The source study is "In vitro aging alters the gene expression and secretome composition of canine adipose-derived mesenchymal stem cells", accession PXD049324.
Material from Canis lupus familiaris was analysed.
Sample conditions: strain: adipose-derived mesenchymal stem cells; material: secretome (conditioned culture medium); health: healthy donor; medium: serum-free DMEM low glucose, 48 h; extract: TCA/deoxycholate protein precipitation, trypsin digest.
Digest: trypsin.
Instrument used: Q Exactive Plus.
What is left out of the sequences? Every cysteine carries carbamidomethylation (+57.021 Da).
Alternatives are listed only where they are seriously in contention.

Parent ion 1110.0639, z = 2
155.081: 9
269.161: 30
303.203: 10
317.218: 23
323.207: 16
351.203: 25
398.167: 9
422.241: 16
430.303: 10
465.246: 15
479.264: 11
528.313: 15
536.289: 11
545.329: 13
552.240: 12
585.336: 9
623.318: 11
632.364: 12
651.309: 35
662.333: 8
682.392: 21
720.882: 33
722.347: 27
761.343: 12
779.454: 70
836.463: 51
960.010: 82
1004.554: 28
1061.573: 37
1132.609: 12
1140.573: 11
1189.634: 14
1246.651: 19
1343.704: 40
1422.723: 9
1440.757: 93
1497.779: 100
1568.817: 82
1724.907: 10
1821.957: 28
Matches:
- GEGGPPGVAGPPGGAGPAGPPGPQGVK | 0.99
Modified residues: none | Molecular formula: C97H151N29O31 | Calculated mass: 2218.1131 Da | Precursor mass error: +0.1 ppm | Explained intensity: 78% | Protein match: Collagen type III alpha 1 chain (COL3A1, A0A8C0MYN9) | Residues: 834-860 | Order not fixed by the main ion series: G1-G4, P17-A18, G19-P20, P23-Q24, G25-K27
Peak labels: internal GP 155.08, y3 303.20, internal PPGV 351.20, b5 398.17, internal PPGVA 422.24, internal PPGVAG 479.26, y5 528.31, b7 552.24, y6 585.34, a8 623.32, b8 651.31, y7 682.39, y17^2+ 720.88, b9 722.35, y9 836.46, y23^2+ 960.01, y11 1004.55, y12 1061.57, y13 1132.61, y14 1189.63, y15 1246.65, y16 1343.70, y17 1440.76, y18 1497.78, y19 1568.82, y21 1724.91, y22 1821.96